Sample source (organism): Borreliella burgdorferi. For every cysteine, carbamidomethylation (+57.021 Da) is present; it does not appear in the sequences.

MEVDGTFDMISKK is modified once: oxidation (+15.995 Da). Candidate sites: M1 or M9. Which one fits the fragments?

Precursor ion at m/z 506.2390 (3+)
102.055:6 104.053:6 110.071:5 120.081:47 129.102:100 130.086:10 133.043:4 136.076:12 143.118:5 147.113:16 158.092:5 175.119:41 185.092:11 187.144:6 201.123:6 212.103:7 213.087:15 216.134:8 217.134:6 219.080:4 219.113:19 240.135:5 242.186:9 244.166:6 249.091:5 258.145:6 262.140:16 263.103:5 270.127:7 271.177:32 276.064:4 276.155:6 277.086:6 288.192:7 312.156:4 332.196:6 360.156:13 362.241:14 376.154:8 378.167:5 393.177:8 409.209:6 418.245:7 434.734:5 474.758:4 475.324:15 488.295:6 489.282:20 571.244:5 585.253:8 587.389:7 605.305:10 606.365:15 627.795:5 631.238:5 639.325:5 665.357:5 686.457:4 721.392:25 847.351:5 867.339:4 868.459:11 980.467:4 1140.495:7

The modification is on M1: M[Oxidation]EVDGTFDMISKK. There is a fit between y(5) at 606.365, y(6) at 721.392 and y(7) at 868.459 and M1, and none between y(5) at 606.365, y(6) at 721.392 and y(7) at 868.459 and M9.

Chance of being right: 99%
Fragment assignments:
* 102.06 = immonium E
* 104.05 = immonium M
* 120.08 = immonium F
* 129.10 = y(1)-H2O
* 130.09 = y(1)-NH3
* 147.11 = y(1)
* 213.09 = b(2)-CH4SO
* 249.09 = a(2)
* 277.09 = b(2)
* 312.16 = b(3)-CH4SO
* 360.16 = internal DMI
* 362.24 = y(3)
* 376.15 = b(3)
* 434.73 = y(7)++
* 475.32 = y(4)
* 585.25 = b(6)-CH4SO
* 606.37 = y(5)
* 631.24 = b(6)-H2O
* 721.39 = y(6)
* 847.35 = b(8)-CH4SO
* 868.46 = y(7)